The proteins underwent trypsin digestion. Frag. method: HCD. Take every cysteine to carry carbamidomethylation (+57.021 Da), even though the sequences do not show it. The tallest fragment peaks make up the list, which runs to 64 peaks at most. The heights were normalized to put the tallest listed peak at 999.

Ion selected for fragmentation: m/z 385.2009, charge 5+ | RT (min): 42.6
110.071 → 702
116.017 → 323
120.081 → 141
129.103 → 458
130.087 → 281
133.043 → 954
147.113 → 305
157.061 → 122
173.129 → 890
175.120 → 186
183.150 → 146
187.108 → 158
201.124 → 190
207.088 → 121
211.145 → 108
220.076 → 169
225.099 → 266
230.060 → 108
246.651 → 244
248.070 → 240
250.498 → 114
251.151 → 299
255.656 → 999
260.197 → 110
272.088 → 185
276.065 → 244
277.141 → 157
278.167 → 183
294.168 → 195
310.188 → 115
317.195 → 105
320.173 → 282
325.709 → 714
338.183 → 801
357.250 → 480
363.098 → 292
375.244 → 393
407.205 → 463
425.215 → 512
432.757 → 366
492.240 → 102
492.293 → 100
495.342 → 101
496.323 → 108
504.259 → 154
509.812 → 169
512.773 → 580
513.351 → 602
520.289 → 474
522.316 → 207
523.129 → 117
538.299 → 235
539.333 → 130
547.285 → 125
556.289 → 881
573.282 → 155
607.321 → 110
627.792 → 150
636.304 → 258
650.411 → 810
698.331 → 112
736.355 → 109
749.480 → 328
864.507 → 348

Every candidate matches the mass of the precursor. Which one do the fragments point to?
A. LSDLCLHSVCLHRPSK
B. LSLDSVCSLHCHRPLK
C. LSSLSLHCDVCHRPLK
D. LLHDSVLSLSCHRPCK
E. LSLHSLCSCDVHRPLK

The answer is E. Count of matched b and y ions: 2 for A, 7 for B, 8 for C, 1 for D and 16 for E.

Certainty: 98%
Peak identities: 133.043 -> imm(C(cam)), 173.129 -> a2, 556.289 -> y9^2, 650.411 -> y5, 338.183 -> internal SLH, 325.709 -> y5^2, 110.071 -> imm(H), 513.351 -> y4, 512.773 -> y8^2, 425.215 -> internal SLHS, 357.250 -> y3, 520.289 -> b5-H2O, 129.103 -> y1-H2O, 375.244 -> y6^2, 432.757 -> y7^2, 864.507 -> y7, 749.480 -> y6, 147.113 -> y1, 251.151 -> internal LH, 363.098 -> internal SCD, 320.173 -> internal SLH-H2O, 130.087 -> y1-NH3, 225.099 -> internal HS, 636.304 -> y10^2, 276.065 -> internal CD, 248.070 -> internal CS, 538.299 -> b5, 294.168 -> internal HR, 201.124 -> b2, 220.076 -> internal CS-CO, 504.259 -> y8-NH3^2, 183.150 -> internal PL-CO, 547.285 -> y9-H2O^2, 207.088 -> internal HS-H2O, 523.129 -> internal CSCD, 250.498 -> y6^3, 260.197 -> y2, 211.145 -> internal PL, 230.060 -> internal CS-H2O, 496.323 -> y4-NH3, 495.342 -> y4-H2O